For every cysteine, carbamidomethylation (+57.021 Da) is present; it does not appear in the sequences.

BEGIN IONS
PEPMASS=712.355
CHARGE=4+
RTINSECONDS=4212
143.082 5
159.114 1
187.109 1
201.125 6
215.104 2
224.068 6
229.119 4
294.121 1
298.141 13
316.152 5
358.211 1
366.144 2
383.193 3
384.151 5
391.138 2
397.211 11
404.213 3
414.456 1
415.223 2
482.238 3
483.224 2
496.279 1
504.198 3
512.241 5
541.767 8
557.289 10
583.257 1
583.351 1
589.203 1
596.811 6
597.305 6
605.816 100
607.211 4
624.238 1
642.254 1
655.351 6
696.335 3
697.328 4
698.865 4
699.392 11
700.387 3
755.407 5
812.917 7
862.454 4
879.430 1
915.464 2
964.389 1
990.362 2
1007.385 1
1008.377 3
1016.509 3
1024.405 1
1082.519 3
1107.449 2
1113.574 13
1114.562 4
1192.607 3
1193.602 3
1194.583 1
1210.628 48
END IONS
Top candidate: SIEASVDVSPPKVEADMSLPSM[Oxidation]QGDLK (0.35); or SIEASVDVSPPKVEADM[Oxidation]SLPSMQGDLK (0.25)
Too few site-determining ions to place the modification firmly.
Measured neutral mass: 2845.391 Da
Peaks accounted for (best match): 159.114 (SV-CO internal); 187.109 (SV internal); 201.125 (b2); 215.104 (VD internal); 229.119 (VE internal); 383.193 (b4-H2O); 415.223 (y4-NH3); 596.811 (b12-H2O^2+); 597.305 (b12-NH3^2+); 605.816 (b12^2+); 655.351 (b13^2+); 755.407 (b15^2+); 812.917 (b16^2+); 1082.519 (b11); 1192.607 (b12-H2O); 1193.602 (b12-NH3); 1210.628 (b12)

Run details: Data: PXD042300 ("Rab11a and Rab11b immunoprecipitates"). Taxonomy: Homo sapiens. Conditions of this sample: strain: HEK293T; material: cell lysate immunoprecipitate; genotype: transient overexpression of 3xFLAG-RAB11B; treatment: pull-down bait: FLAG-RAB11B; extract: anti-FLAG M2 immunoprecipitate, SDS-PAGE in-gel trypsin digest. Digestion of the proteins employed trypsin. Precursors were fragmented using HCD; instrument: Q Exactive HF.